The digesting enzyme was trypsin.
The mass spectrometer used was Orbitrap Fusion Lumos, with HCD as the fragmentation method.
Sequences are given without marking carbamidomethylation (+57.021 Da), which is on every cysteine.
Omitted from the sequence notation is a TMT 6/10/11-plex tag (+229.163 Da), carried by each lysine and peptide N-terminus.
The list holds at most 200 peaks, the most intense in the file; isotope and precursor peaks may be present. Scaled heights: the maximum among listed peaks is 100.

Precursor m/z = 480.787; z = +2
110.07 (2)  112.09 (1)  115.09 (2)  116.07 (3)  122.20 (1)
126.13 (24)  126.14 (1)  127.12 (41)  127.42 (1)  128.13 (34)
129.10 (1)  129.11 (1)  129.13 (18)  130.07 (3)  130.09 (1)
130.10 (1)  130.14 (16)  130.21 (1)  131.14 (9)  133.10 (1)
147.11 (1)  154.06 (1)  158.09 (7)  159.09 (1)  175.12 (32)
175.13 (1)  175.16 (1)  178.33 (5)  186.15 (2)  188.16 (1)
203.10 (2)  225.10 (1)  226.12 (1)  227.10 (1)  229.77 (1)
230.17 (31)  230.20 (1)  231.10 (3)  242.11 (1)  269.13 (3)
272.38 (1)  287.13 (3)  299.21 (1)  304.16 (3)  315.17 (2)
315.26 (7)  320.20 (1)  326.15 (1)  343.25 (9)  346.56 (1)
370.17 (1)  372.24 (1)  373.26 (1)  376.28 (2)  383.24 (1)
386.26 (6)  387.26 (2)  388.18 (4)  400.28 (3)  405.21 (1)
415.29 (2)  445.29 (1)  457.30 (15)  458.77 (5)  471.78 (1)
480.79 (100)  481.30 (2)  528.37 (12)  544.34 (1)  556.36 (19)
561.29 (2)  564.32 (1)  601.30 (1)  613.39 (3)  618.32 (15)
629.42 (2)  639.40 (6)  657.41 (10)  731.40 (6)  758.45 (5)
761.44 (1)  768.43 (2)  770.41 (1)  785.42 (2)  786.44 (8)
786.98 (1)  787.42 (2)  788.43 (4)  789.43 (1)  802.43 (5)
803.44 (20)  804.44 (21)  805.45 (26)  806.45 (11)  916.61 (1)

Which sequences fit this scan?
{"IGGVTER": "near certain"}

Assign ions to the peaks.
{"112.09": "immonium R-NH3", "126.13": "reporter", "126.14": "reporter", "127.12": "reporter", "128.13": "reporter", "129.11": "immonium R", "129.13": "reporter", "130.14": "reporter", "131.14": "reporter", "158.09": "y1-NH3", "175.12": "y1", "203.10": "int. TE-CO", "230.17": "cleaved tag", "231.10": "int. TE", "287.13": "y2-NH3", "304.16": "y2", "315.17": "int. GGVT", "315.26": "a1", "343.25": "b1", "388.18": "y3-NH3", "400.28": "b2", "405.21": "y3", "457.30": "b3", "471.78": "prec-H2O 2+", "480.79": "prec 2+", "528.37": "a4", "556.36": "b4", "561.29": "y5", "601.30": "y6-NH3", "618.32": "y6", "629.42": "a5", "639.40": "b5-H2O", "657.41": "b5"}

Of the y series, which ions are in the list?
y1, y2, y3, y5 and y6.

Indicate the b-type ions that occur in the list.
b1, b2, b3, b4 and b5.

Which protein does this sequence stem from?
Fumarate hydratase, mitochondrial (FH, P07954), residues 81 to 87.